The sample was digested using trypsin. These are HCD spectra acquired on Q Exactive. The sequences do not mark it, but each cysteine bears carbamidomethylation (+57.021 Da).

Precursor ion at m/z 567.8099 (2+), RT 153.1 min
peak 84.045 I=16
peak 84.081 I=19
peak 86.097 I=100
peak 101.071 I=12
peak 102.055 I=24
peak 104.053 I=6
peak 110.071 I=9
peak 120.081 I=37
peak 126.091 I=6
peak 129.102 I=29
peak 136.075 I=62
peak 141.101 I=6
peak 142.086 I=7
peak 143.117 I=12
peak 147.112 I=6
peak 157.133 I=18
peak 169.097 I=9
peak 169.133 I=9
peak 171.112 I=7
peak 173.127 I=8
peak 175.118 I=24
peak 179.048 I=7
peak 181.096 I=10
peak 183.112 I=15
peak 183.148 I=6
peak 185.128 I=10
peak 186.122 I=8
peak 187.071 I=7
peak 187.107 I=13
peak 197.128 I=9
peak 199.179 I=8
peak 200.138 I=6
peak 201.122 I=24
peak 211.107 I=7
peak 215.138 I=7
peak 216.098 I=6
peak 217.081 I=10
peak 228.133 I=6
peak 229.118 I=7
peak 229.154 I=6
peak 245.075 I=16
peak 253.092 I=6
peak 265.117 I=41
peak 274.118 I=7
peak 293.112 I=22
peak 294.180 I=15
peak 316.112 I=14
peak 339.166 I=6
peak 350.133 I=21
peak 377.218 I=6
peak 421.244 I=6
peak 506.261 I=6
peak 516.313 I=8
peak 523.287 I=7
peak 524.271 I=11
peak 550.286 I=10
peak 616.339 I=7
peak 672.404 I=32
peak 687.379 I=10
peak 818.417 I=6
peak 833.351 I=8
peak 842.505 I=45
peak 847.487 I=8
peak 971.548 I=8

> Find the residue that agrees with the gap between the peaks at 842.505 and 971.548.
For a gap of 129.043, the match is glutamate (E), with residue mass 129.043.

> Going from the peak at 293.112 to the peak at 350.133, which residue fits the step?
That is a gap of 57.021, so it matches glycine (G) (residue mass 57.021).

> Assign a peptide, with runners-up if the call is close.
#1 YEGLGVEVLR | 0.99

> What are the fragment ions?
imm. E-H2O	84.045
imm. L/I	86.097
imm. E	102.055
imm. Y	136.075
y1	175.118
internal GLG	228.133
a2	265.117
b2	293.112
b3	350.133
y4	516.313
y6	672.404
y8	842.505
y9	971.548

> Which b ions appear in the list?
b2 and b3.